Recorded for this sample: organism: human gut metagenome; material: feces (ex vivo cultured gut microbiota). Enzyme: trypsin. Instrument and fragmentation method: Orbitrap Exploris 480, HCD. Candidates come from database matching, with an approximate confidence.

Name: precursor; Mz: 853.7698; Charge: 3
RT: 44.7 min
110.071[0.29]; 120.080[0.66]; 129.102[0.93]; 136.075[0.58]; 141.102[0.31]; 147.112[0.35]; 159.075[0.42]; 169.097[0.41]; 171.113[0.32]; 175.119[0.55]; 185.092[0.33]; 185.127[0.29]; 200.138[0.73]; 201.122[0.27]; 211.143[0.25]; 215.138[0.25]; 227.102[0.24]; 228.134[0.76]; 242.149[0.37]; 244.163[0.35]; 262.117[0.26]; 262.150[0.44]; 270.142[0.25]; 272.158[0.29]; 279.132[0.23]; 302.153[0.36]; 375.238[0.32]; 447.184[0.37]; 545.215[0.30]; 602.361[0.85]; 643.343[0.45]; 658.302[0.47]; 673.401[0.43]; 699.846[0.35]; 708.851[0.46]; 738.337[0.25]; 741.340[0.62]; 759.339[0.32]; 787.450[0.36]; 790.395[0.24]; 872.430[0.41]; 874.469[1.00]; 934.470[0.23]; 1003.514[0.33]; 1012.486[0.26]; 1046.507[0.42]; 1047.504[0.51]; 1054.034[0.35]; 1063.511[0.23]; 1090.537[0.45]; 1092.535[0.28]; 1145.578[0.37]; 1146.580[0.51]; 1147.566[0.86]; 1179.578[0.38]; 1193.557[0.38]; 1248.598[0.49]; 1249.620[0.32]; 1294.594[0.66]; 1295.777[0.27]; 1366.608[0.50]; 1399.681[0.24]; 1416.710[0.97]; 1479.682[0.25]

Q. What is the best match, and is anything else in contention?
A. SAIPMGC(cam)VLTLPATGSESNAGAVISR, probability 99%

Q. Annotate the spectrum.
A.
- b2, 159.075
- y1, 175.119
- int(GAV), 228.134
- a3, 244.163
- y2, 262.150
- int(PAT), 270.142
- b3, 272.158
- y3, 375.238
- int(PMGC(cam)V), 545.215
- y6, 602.361
- int(PMGC(cam)VL), 658.302
- y7, 673.401
- y15-H2O²⁺, 699.846
- y15²⁺, 708.851
- y8, 787.450
- y9, 874.469
- y10, 1003.514
- b10-H2O, 1012.486
- y11, 1090.537
- y12, 1147.566
- y13, 1248.598
- y15-NH3, 1399.681
- y15, 1416.710